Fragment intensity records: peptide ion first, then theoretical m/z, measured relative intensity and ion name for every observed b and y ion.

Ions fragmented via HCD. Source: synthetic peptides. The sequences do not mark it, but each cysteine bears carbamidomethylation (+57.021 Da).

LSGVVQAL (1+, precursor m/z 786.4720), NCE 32
132.102: 28 <y1>; 201.123: 14 <b2>; 203.139: 6 <y2>; 258.145: 29 <b3>; 331.198: 39 <y3>
357.213: 100 <b4>; 430.266: 15 <y4>; 456.282: 42 <b5>; 584.340: 28 <b6>; 655.377: 26 <b7>
673.388: 4 <y7>

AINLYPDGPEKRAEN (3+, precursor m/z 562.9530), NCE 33
133.061: 2 <y1>; 185.128: 25 <b2>; 299.171: 21 <b3>; 412.255: 3 <b4>; 422.220: 1 <y7²⁺>
450.730: 29 <y8²⁺>; 489.242: 3 <y4>; 508.244: 6 <y9²⁺>; 556.770: 100 <y10²⁺>; 617.337: 4 <y5>
638.302: 53 <y11²⁺>; 694.844: 10 <y12²⁺>; 751.865: 31 <y13²⁺>; 843.432: 3 <y7>; 900.453: 17 <y8>
1015.480: 5 <y9>; 1112.533: 31 <y10>; 1275.596: 3 <y11>

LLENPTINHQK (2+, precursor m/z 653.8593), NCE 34
147.113: 13 <y1>; 227.175: 74 <b2>; 275.171: 12 <y2>; 356.218: 18 <b3>; 412.230: 25 <y3>
419.233: 38 <y7²⁺>; 470.261: 3 <b4>; 476.254: 8 <y8²⁺>; 526.273: 37 <y4>; 540.775: 6 <y9²⁺>
597.317: 6 <y10²⁺>; 639.357: 18 <y5>; 740.405: 19 <y6>; 837.458: 100 <y7>; 951.501: 34 <y8>
1080.543: 31 <y9>; 1193.627: 2 <y10>

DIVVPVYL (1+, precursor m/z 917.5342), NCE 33
229.118: 73 <b2>; 295.165: 77 <y2>; 328.187: 100 <b3>; 394.234: 5 <y3>; 427.255: 10 <b4>
491.286: 80 <y4>; 524.308: 5 <b5>; 590.355: 9 <y5>

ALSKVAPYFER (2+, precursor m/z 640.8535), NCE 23
175.119: 8 <y1>; 185.128: 9 <b2>; 272.160: 7 <b3>; 400.255: 18 <b4>; 499.324: 48 <b5>
505.277: 19 <y8²⁺>; 548.793: 68 <y9²⁺>; 570.361: 30 <b6>; 605.335: 10 <y10²⁺>; 614.293: 2 <y4>
711.346: 67 <y5>; 782.383: 100 <y6>; 881.452: 83 <y7>; 1009.547: 6 <y8>; 1096.579: 15 <y9>
1106.588: 7 <b10>

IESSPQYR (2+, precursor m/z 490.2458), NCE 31
175.119: 4 <y1>; 243.134: 20 <b2>; 282.150: 5 <y4²⁺>; 330.166: 2 <b3>; 338.182: 2 <y2>
466.241: 2 <y3>; 563.294: 23 <y4>; 650.326: 12 <y5>; 737.358: 100 <y6>; 866.400: 37 <y7>

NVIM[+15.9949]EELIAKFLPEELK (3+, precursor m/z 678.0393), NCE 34
147.113: 24 <y1>; 214.119: 73 <b2>; 260.197: 33 <y2>; 308.171: 2 <y5²⁺>; 327.203: 13 <b3>
389.239: 12 <y3>; 474.238: 2 <b4>; 502.295: 2 <y8²⁺>; 518.282: 3 <y4>; 537.813: 3 <y9²⁺>
579.315: 1 <b10²⁺>; 594.355: 3 <y10²⁺>; 603.281: 1 <b5>; 615.335: 100 <y5>; 650.897: 7 <y11²⁺>
715.419: 8 <y12²⁺>; 728.419: 25 <y6>; 732.323: 3 <b6>; 779.940: 17 <y13²⁺>; 853.458: 32 <y14²⁺>
875.487: 39 <y7>; 910.000: 31 <y15²⁺>; 1003.582: 25 <y8>; 1074.619: 42 <y9>; 1187.703: 21 <y10>
1300.787: 9 <y11>; 1429.830: 4 <y12>; 1558.873: 5 <y13>

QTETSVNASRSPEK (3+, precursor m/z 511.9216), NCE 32
147.113: 29 <y1>; 187.108: 6 <y3²⁺>; 230.114: 7 <b2>; 352.190: 4 <y6²⁺>; 373.208: 9 <y3>
387.709: 13 <y7²⁺>; 444.730: 57 <y8²⁺>; 460.240: 6 <y4>; 494.265: 50 <y9²⁺>; 537.781: 100 <y10²⁺>
588.304: 96 <y11²⁺>; 616.341: 4 <y5>; 646.304: 1 <b6>; 652.826: 47 <y12²⁺>; 694.326: 10 <b13²⁺>
703.373: 39 <y6>; 760.347: 4 <b7>; 774.410: 21 <y7>; 888.453: 43 <y8>; 987.522: 6 <y9>
1074.554: 4 <y10>

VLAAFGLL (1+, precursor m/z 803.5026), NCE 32
132.102: 2 <y1>; 213.160: 43 <b2>; 245.186: 19 <y2>; 284.197: 100 <b3>; 302.207: 8 <y3>
355.234: 47 <b4>; 449.276: 20 <y4>; 502.302: 20 <b5>; 520.313: 5 <y5>; 559.324: 45 <b6>
591.350: 3 <y6>; 672.408: 10 <b7>; 704.434: 1 <y7>

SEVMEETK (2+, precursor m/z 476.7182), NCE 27
147.113: 4 <y1>; 217.082: 72 <b2>; 248.160: 13 <y2>; 316.150: 11 <b3>; 319.147: 2 <y5²⁺>
368.681: 7 <y6²⁺>; 377.203: 5 <y3>; 506.246: 19 <y4>; 637.286: 60 <y5>; 736.355: 100 <y6>
865.397: 3 <y7>

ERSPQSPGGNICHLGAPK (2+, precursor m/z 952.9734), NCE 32
147.113: 12 <y1>; 244.166: 62 <y2>; 372.224: 56 <y4>; 373.183: 12 <b3>; 485.308: 31 <y5>
622.367: 12 <y6>; 642.294: 12 <b12²⁺>; 685.326: 31 <b6>; 710.823: 31 <b13²⁺>; 767.365: 56 <b14²⁺>
782.398: 19 <y7>; 795.876: 81 <b15²⁺>; 831.394: 100 <b16²⁺>; 888.452: 12 <y17²⁺>; 1123.568: 19 <y11>
1220.620: 25 <y12>; 1283.580: 19 <b12>; 1420.639: 19 <b13>; 1533.723: 12 <b14>; 1661.781: 25 <b16>